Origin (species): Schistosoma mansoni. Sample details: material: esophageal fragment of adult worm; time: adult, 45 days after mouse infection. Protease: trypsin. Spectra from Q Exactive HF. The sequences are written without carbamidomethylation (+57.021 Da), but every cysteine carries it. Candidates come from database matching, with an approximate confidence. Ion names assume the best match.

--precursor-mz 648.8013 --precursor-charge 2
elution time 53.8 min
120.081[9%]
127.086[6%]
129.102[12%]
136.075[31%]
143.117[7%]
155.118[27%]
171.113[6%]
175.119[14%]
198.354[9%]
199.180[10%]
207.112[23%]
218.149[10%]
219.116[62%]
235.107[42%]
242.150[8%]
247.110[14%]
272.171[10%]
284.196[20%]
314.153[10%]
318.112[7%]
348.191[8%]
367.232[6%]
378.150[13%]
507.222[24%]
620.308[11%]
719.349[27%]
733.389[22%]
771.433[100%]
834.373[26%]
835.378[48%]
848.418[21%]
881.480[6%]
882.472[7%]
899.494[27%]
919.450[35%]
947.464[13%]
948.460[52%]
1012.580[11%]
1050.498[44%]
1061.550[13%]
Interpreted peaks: y1-H2O = 129.102, y2 = 218.149, a2 = 219.116, b2 = 247.110, b3-CH4SO = 314.153, internal MAD = 318.112, b3 = 378.150, y4 = 507.222, y5 = 620.308, y6 = 733.389, y7 = 848.418, y8 = 919.450, y9 = 1050.498
Candidate: M[Oxidation]VMADLLCEAK
Reliability: 99%
Modifications: oxidation on M1; Chemical formula: C53H93N13O18S3; Theoretical neutral mass: 1295.5924 Da; Mass error: -3.3 ppm; Backbone bonds with an ion: 7 of 10; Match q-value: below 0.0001
Further peaks fit a co-eluting peptide: YALLDSSCIPR, charge 2, m/z 647.83; its peaks: y1 = 175.119, b2 = 235.107, y2 = 272.171, b3 = 348.191, y6 = 719.349, y7 = 834.373, y8 = 947.464